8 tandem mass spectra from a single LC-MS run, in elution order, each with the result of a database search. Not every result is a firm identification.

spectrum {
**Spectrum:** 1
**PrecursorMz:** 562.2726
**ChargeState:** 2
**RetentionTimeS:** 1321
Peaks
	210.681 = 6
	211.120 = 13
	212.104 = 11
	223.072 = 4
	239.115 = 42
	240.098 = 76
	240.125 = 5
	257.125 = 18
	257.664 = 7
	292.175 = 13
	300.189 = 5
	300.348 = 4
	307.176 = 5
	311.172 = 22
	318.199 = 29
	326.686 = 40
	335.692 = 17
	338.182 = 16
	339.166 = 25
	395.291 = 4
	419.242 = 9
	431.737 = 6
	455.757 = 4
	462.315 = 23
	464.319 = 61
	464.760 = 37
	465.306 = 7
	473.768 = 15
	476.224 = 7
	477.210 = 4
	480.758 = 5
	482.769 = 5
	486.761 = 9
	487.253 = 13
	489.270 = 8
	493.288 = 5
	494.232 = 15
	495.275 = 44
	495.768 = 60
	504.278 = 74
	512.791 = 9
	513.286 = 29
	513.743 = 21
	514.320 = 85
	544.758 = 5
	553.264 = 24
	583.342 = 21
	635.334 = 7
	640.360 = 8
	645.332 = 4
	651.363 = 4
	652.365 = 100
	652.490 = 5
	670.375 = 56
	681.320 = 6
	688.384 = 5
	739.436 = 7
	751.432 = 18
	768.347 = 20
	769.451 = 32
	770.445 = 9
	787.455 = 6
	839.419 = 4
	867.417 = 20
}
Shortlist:
1) QQVSS(+79.97)PVHR(+6.02) [confident]
Mods: phosphorylation on S5 and a heavy SILAC label on R9; Molecular formula: C37[13C]6H73N16O17P; Calculated monoisotopic mass: 1122.5279 Da; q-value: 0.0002
Peak identities: y4 514.320, b2-NH3 240.098, y6-H3PO4 670.375, b2-H2O 239.115, precursor-H3PO4++ 513.286, y2 318.199, b3-NH3 339.166, precursor-H2O++ 553.264, y5-H3PO4 583.342, y6 768.347, y7 867.417, b2 257.125, y6-H3PO4++ 335.692, b3-H2O 338.182, y5-H3PO4++ 292.175, y4++ 257.664, y5 681.320, y2-H2O 300.189

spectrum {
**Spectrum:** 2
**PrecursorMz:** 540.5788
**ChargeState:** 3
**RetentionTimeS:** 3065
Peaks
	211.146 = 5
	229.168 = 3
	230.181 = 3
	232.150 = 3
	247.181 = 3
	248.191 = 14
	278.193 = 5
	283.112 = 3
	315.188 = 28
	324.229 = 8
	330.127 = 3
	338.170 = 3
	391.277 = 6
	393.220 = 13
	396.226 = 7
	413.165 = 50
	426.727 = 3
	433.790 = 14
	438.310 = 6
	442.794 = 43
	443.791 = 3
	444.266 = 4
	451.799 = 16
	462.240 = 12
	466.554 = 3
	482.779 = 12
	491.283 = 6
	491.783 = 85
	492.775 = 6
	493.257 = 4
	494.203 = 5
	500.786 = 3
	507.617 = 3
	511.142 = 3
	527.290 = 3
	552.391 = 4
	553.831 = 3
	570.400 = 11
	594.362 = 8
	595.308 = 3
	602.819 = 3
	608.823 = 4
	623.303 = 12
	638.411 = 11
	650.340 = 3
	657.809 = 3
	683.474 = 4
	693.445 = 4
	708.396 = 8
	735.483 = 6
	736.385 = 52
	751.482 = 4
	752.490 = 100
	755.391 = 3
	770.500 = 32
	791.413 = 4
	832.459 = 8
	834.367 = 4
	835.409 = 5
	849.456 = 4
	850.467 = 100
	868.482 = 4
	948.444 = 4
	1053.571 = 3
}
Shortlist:
1) GTM(+15.99)YSSWVK(+4.03)S(+79.97)PDR(+6.02) [probable]
Mods: oxidation on M3, a SILAC label on K9, phosphorylation on S10 and a heavy SILAC label on R13; Molecular formula: C60[13C]6H97[2H]4N18O25PS; Calculated monoisotopic mass: 1618.7096 Da; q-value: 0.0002
Peak identities: y3 393.220, y4-H3PO4 462.240, y5-H3PO4 594.362, y10-H3PO4++ 608.823, y6 791.413, y9-H3PO4++ 527.290, y9-H3PO4 1053.571, y10++ 657.809

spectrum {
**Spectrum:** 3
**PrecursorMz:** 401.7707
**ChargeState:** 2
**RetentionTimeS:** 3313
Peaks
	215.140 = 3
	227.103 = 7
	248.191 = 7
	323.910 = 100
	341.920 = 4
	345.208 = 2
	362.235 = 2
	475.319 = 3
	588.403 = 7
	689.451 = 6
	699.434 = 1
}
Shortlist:
1) LTLLNPK(+4.03) [confident]
Mods: a SILAC label on K7; Molecular formula: C37H63[2H]4N9O10; Calculated monoisotopic mass: 801.5262 Da; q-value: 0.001
Peak identities: y5 588.403, y2 248.191, y6 689.451, y4 475.319, b2 215.140, y3 362.235, y3-NH3 345.208

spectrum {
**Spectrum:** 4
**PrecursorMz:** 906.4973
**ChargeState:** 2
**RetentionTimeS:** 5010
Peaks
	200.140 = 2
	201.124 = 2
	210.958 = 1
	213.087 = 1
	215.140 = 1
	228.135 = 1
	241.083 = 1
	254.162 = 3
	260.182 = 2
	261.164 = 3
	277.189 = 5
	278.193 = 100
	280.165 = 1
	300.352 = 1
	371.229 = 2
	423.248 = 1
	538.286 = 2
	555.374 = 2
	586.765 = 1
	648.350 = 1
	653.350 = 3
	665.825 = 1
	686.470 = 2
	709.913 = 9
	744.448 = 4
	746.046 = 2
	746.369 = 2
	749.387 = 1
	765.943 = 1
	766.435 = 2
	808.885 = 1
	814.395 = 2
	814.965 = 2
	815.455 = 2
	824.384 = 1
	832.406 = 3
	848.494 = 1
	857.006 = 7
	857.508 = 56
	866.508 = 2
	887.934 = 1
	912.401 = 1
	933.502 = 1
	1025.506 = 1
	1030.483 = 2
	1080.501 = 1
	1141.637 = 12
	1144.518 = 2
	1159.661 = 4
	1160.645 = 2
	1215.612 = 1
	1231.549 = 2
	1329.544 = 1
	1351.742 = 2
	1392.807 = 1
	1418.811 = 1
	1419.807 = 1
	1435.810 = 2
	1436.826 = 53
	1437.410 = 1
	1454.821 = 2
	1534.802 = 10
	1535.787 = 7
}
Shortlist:
1) LLS(+79.97)PR(+6.02)PSLLTPTGDPR(+6.02) [likely]
Peak identities: y2 278.193, precursor-H3PO4++ 857.508, b14-H3PO4 1436.826, y11-H2O 1141.637, b14 1534.802, y13++ 709.913, y11 1159.661, y2-NH3 261.164, b5 653.350, y2-H2O 260.182, internal SL 201.124, b5-H3PO4 555.374, internal LT 215.140, internal DP 213.087, y13 isotope 1419.807, y13 1418.811, b8-NH3 933.502, y6 648.350, y7 749.387

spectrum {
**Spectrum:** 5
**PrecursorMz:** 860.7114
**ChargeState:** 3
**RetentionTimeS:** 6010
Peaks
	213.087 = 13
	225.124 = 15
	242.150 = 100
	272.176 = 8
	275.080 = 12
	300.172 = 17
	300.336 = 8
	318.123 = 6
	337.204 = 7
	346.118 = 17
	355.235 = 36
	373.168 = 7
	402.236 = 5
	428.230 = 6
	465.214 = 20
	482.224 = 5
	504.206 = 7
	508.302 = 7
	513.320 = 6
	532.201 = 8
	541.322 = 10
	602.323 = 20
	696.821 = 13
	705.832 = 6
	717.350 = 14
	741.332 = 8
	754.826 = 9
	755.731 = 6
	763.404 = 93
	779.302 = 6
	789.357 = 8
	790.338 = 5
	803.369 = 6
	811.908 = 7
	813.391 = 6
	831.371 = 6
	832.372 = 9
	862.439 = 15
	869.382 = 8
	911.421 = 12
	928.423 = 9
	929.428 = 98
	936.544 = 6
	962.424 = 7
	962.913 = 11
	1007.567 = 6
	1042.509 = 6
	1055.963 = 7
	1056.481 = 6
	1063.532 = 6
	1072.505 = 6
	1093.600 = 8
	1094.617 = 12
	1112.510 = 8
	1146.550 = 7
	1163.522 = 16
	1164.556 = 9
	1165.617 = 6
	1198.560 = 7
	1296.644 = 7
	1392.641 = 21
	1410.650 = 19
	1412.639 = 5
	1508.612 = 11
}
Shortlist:
1) LQLWWC(+57.02)GGAPDS(+79.97)SIPDDHQGEK(+4.03) [possible]
2) LQLWWC(+57.02)GGAPDSS(+79.97)IPDDHQGEK(+4.03) [possible]
The peaks do not settle the modification site.
Peak identities, assuming the first: b2 242.150, y8 929.428, b3 355.235, y5 602.323, y8++ 465.214, y13-H3PO4 1410.650, internal C(+57.02)GGA 346.118, internal LW 300.172, b2-NH3 225.124, y6 717.350, internal PD 213.087, internal C(+57.02)GG 275.080, y8-H2O 911.421, y13 1508.612, b4 541.322, y7 832.372, y13++ 754.826, y10-NH3 1112.510, y14-H3PO4++ 741.332, internal LW-CO 272.176, y11-H3PO4 1198.560, y3 337.204, internal WW 373.168, y13-H3PO4++ 705.832, internal QLW 428.230, b9 1072.505, a4 513.320, y9 1042.509, y14++ 790.338

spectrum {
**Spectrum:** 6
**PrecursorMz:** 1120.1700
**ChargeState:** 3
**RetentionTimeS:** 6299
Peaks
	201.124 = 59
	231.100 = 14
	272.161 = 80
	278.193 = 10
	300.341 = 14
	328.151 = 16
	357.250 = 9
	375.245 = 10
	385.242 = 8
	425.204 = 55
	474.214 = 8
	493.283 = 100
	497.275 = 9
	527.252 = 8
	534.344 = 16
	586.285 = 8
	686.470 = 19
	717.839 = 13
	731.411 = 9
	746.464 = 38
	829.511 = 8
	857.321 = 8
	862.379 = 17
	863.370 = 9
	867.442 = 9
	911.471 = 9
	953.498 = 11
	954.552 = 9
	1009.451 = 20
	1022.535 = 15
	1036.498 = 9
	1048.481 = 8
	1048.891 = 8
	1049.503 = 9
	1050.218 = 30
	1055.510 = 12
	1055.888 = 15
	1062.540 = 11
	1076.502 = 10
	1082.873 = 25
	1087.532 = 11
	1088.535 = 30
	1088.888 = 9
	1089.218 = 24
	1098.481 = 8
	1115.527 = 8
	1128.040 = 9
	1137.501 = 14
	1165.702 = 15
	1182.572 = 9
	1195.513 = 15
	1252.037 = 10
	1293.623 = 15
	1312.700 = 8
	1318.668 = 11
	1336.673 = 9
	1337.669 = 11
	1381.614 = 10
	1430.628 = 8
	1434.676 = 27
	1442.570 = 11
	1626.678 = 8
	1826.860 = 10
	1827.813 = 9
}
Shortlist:
1) TVAISDAAQLPHDYC(+57.02)TT(+79.97)PGGTLFSTT(+79.97)PGGTR(+6.02) [unlikely]
2) TVAISDAAQLPHDYC(+57.02)TT(+79.97)PGGTLFS(+79.97)TTPGGTR(+6.02) [unlikely]
3) TVAISDAAQLPHDYC(+57.02)TT(+79.97)PGGTLFST(+79.97)TPGGTR(+6.02) [unlikely]
The peaks do not settle the modification site.
Peak identities, assuming the first: y5 493.283, b3 272.161, b2 201.124, y14 1434.676, y9 1009.451, y8 862.379, y14++ 717.839, b10-NH3 953.498, y9-H3PO4 911.471, a4 357.250, b4 385.242

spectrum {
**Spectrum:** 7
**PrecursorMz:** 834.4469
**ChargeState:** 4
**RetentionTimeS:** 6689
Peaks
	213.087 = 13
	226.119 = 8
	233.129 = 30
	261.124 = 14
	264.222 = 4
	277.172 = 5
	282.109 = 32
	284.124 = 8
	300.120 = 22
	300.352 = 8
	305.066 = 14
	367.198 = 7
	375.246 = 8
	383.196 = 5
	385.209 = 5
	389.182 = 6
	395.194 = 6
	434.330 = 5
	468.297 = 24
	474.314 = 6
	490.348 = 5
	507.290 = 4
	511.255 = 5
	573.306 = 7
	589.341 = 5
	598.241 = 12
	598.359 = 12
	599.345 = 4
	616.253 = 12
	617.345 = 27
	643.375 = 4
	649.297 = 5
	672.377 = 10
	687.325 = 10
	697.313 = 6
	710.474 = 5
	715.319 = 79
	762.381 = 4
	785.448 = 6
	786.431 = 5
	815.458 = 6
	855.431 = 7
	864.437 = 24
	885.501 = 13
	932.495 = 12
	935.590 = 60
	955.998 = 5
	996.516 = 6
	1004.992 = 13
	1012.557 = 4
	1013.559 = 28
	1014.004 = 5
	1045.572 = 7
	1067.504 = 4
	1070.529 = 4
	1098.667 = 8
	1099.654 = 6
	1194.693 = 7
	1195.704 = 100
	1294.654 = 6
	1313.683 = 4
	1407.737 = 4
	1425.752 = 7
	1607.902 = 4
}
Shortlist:
1) HS(+79.97)PTLVPTATK(+4.03)PDAVQPDSLPYPQYLAVIK(+4.03) [probable]
Mods: phosphorylation on S2, a SILAC label on K11 and a SILAC label on K30; Molecular formula: C150H229[2H]8N36O47P; Calculated monoisotopic mass: 3333.7502 Da; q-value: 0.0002
Peak identities: y10 1195.704, b6 715.319, y8 935.590, internal PDS-H2O 282.109, internal PY-CO 233.129, b6-H3PO4 617.345, y8++ 468.297, b16++ 864.437, internal PDS 300.120, b2 305.066, internal PY 261.124, internal PD 213.087, b19-H2O++ 1004.992, b5-H2O 598.241, y10++ 598.359, b5 616.253, internal PQYLAV 672.377, a6 687.325, internal PDA 284.124, y9 1098.667, internal QP 226.119, internal PQYLA 573.306, b16-H2O++ 855.431, b16-H3PO4++ 815.458, internal YPQ 389.182, b6-H2O 697.313, internal PDAVQ 511.255, internal PDAV 383.196, b19++ 1014.004, y6 710.474, y4 434.330, internal PYPQY 649.297, y14 1607.902, internal PYPQYL 762.381, b10-H2O 1067.504, y2 264.222, b20++ 1070.529

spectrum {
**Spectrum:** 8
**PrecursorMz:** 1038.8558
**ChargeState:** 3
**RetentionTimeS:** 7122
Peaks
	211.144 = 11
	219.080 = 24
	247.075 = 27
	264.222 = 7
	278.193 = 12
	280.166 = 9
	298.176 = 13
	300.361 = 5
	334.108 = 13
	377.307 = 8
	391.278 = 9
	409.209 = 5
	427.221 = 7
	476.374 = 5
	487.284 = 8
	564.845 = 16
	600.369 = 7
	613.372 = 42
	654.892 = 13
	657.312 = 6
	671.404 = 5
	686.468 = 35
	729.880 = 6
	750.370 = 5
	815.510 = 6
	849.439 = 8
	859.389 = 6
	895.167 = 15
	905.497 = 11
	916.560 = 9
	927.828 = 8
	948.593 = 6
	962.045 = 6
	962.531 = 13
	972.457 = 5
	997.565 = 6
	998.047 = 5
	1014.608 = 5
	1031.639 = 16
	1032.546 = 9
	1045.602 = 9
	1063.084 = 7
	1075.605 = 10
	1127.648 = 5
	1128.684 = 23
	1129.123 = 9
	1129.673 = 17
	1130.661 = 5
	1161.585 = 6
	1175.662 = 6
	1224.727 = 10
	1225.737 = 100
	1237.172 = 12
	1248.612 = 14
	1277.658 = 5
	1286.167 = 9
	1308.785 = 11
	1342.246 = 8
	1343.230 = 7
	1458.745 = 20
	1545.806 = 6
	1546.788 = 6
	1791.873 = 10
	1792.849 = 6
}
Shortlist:
1) DMSPLSETEMALGK(+4.03)DVT(+79.97)PPPETEVVLIK(+4.03) [confident]
Mods: a SILAC label on K14, phosphorylation on T17 and a SILAC label on K28; Molecular formula: C132H213[2H]8N30O49PS2; Calculated monoisotopic mass: 3113.5405 Da; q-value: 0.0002
Peak identities: y11 1225.737, y11++ 613.372, b2 247.075, a2 219.080, y10 1128.684, y10++ 564.845, y9 1031.639, internal SPL 298.176, b3 334.108, y12-H3PO4++ 654.892, y23-H3PO4++ 1237.172, y12-H3PO4 1308.785, internal PL 211.144, y16++ 905.497, y8-H2O 916.560, y23++ 1286.167, internal SPL-H2O 280.166, y25+++ 927.828, y25-H3PO4++ 1342.246, y3 377.307, y2 264.222, internal PLSE 427.221, y19++ 1063.084, y17++ 962.045, internal PLSETE 657.312, y18++ 997.565, y4 476.374, y23-NH3++ 1277.658, y9-NH3 1014.608

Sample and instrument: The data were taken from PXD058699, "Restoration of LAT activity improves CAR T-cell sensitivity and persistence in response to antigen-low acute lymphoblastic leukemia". The material is from Homo sapiens. Peptides were produced with trypsin as the protease. Fragmentation was carried out by HCD, with Q Exactive HF-X as the instrument.